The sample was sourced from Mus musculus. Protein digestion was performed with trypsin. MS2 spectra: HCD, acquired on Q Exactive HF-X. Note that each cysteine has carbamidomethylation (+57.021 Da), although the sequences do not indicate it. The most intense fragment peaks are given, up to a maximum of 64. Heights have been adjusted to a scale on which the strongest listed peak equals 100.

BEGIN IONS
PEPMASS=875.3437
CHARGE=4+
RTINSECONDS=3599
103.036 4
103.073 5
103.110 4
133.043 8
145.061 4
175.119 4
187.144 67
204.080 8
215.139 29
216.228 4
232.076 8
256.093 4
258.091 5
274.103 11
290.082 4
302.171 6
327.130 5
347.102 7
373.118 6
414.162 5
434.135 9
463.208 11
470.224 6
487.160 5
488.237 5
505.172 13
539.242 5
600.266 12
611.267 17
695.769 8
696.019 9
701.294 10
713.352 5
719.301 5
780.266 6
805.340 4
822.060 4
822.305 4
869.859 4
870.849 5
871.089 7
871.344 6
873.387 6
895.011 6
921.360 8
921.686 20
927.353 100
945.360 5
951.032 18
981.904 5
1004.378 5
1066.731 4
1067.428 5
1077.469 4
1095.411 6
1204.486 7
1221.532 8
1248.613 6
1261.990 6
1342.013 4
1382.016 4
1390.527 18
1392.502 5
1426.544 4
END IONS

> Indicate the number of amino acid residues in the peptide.
30 residues in total.

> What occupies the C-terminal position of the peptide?
Arginine [R].

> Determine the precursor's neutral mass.
3497.346 Da, the result of (m/z minus 1.00728) times 4.

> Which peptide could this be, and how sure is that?
TLSGECAPCDCNGNSHECLDGSGFCLHCQR
Posterior probability: 99%

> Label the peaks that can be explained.
immonium C(cam) 133.043, internal-SG 145.061, y1 175.119, a2 187.144, internal-CA-CO 204.080, b2 215.139, internal-CA 232.076, internal-SGE-H2O 256.093, internal-PC 258.091, internal-SGE 274.103, internal-EC 290.082, b3 302.171, internal-GEC 347.102, internal-PCD 373.118, internal-SGEC 434.135, y3 463.208, b5-H2O 470.224, b5 488.237, y8 2+ 539.242, y4 600.266, y10 2+ 611.267, b7-H2O 701.294, y5 713.352, b7 719.301, y13 2+ 805.340, y14 2+ 869.859, precursor-H2O 4+ 870.849, precursor-NH3 4+ 871.089, precursor-NH3 4+ M+1 871.344, y6 873.387, y22 3+ 895.011, y23 3+ 927.353, b17 2+ 945.360, y24 3+ 951.032, y16 2+ 981.904, y25 3+ 1004.378, y18 2+ 1067.428, y8 1077.469, y28 3+ 1095.411, y20 2+ 1204.486, y10 1221.532, y21 2+ 1261.990, y22 2+ 1342.013, y23-NH3 2+ 1382.016, y23 2+ 1390.527

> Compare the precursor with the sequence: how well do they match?
Error in ppm: +2.5 (calculated m/z 875.3415).